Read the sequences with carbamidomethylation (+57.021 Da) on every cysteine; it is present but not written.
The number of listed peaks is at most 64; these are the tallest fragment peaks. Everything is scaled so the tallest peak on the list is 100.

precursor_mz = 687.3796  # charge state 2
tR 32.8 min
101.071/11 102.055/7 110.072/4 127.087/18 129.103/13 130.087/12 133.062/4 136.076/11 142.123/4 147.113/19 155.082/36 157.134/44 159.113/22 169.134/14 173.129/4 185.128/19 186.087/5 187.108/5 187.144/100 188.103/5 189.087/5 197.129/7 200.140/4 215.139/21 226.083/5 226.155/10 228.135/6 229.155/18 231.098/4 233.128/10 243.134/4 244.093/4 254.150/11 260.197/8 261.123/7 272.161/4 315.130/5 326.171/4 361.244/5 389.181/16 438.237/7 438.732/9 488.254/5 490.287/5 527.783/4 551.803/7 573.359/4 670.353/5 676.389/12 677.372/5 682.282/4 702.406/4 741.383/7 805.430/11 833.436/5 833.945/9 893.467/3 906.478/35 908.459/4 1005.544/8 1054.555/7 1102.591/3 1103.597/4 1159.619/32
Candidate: TIGPVTESVETLK (firm, 99%)
Chemical formula: C60H104N14O22; Precursor error: -0.2 ppm; Share of listed intensity explained: 57%; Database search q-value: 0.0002; Neutral mass: 1372.745 Da; Termini: one end was not made by the enzyme
Matched peaks:
101.071/11(?) 102.055/7(Imm-E) 110.072/4(?) 127.087/18(int(GP-28)) 129.103/13(y1-18) 130.087/12(y1-17) 133.062/4(?) 136.076/11(?) 142.123/4(?) 147.113/19(y1) 155.082/36(int(GP)) 157.134/44(?) 159.113/22(int(SV-28)) 169.134/14(?) 173.129/4(?) 185.128/19(?) 186.087/5(?) 187.108/5(int(SV)) 187.144/100(a2) 188.103/5(?) 189.087/5(?) 197.129/7(b2-18) 200.140/4(?) 215.139/21(b2) 226.083/5(?) 226.155/10(?) 228.135/6(?) 229.155/18(?) 231.098/4(int(TE)) 233.128/10(?) 243.134/4(?) 244.093/4(?) 254.150/11(b3-18) 260.197/8(y2) 261.123/7(?) 272.161/4(b3) 315.130/5(?) 326.171/4(?) 361.244/5(y3) 389.181/16(?) 438.237/7(?) 438.732/9(?) 488.254/5(?) 490.287/5(y4) 527.783/4(?) 551.803/7(y10^2) 573.359/4(?) 670.353/5(?) 676.389/12(y6) 677.372/5(?) 682.282/4(?) 702.406/4(?) 741.383/7(?) 805.430/11(y7) 833.436/5(?) 833.945/9(?) 893.467/3(?) 906.478/35(y8) 908.459/4(?) 1005.544/8(y9) 1054.555/7(?) 1102.591/3(y10) 1103.597/4(y10 13C) 1159.619/32(y11)

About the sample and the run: Proteolysis: trypsin. The spectra come from Q Exactive HF, and fragmentation was by HCD.